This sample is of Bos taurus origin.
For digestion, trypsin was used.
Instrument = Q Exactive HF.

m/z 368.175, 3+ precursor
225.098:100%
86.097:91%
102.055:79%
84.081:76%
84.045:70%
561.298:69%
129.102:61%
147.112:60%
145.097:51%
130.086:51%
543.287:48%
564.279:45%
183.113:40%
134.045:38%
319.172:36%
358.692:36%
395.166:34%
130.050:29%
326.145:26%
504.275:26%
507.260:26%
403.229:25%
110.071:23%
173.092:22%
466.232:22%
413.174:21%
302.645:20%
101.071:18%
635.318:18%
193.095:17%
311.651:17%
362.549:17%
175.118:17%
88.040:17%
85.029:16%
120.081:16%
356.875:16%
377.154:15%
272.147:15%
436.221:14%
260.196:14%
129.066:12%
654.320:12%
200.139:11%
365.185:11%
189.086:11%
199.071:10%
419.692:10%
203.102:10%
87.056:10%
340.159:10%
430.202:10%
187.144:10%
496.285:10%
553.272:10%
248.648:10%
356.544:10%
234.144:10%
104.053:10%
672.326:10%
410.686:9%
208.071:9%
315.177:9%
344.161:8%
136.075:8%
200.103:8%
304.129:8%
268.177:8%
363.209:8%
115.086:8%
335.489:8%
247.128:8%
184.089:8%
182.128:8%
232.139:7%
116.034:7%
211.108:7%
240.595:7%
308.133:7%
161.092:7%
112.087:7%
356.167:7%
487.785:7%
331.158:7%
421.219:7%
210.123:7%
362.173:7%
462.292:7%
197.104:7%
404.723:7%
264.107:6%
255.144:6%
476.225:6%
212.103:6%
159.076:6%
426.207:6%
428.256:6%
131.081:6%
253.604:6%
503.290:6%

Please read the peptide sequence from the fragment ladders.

Precursor: m/z 368.175; charge: 3+; neutral mass: 1101.503 Da.

y series, reading in from the C-terminus, initial value water plus a proton (19.018):
y1 134.045: +115.027 = D
y2 247.128: +113.083 = L/I
y3 403.229: +156.101 = R
y4 504.275: +101.046 = T
y5 561.298: +57.023 = G
Difference between MH+ and the last y ion: 541.21 = a gap, not read here

Starting from a proton (1.007), the b series reads from the N-terminus:
b2 225.098: +224.091 = possibly H + S (order not shown)
b3 326.145: +101.047 = T
b4 413.174: +87.029 = S

Across the two ladders, b 413.174 to the complement of y 561.298: 129.05 = E

Combined: <gap 224.091>TSEGTRLD. These steps give only the mass of each gap. L is written for L/I.

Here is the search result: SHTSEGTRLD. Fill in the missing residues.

- SH: calculated 224.091, observed 224.091
Whole peptide: calculated 1101.505 Da, measured 1101.503.

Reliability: 0.99
Fragment annotation: y1 at 134.05, y2 at 247.13, y3 at 403.23, y4 at 504.28, y5 at 561.30, b2 at 225.10, b3 at 326.15, b4 at 413.17, y1-H2O at 116.03, y5-H2O at 543.29, y5-H2O++ at 272.15, y6-H2O at 672.33, b3-H2O at 308.13, b4-H2O at 395.17, b8-H2O++ at 419.69, a2 at 197.10, parent-H2O+++ at 362.17, GTR internal at 315.18, imm E-H2O at 84.05, imm L/I at 86.10, imm D at 88.04, imm E at 102.06, imm H at 110.07, imm R-NH3 at 112.09